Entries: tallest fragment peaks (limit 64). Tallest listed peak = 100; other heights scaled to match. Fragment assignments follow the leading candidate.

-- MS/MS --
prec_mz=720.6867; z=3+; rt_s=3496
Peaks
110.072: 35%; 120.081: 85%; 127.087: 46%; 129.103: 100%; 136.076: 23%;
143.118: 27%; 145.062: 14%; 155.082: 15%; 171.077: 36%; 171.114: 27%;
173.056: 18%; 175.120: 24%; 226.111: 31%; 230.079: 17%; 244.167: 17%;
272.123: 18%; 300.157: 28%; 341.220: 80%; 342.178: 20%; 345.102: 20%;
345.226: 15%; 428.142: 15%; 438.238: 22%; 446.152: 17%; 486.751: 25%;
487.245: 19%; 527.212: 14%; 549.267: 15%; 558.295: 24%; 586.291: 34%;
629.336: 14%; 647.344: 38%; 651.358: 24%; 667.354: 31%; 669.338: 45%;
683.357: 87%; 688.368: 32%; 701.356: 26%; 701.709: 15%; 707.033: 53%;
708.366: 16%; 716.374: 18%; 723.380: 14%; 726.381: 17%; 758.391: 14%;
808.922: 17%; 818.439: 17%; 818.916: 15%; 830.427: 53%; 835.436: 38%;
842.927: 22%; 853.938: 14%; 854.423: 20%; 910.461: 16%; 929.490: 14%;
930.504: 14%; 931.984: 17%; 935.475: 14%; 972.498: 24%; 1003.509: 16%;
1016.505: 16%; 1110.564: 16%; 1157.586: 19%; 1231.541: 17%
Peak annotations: 120.081 immonium F | 129.103 y1-H2O+ | 145.062 a2+ | 171.114 y3++ | 173.056 b2+ | 230.079 b3+ | 244.167 y2+ | 341.220 y3+ | 342.178 y6++ | 345.102 b4+ | 428.142 b5-H2O+ | 438.238 y4-NH3+ | 446.152 b5+ | 527.212 b6-H2O+ | 586.291 y5+ | 683.357 y6+ | 708.366 y12++ | 830.427 y7+ | 929.490 y8+ | 1231.541 b12+
Putative peptide: DGGDTVTVKDDQVFPMNPPK
Chance of being right: 99%
Alternative assignments: none
Elemental formula: C93H146N24O33S
Theoretical neutral mass: 2159.0205 Da
Error: +8.2 ppm
Explained intensity: 40%
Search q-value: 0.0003
Measured neutral mass: 2159.038 Da
Order taken from the database: D1-G2, V6-V8, K9-Q12, M16-N17, P19-K20

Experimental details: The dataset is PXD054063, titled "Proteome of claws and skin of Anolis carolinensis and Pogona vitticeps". Organisms in this study: Anolis carolinensis and Pogona vitticeps. Sample details: material: back skin. The protease here was trypsin. Acquired on Orbitrap Exploris 480 with HCD.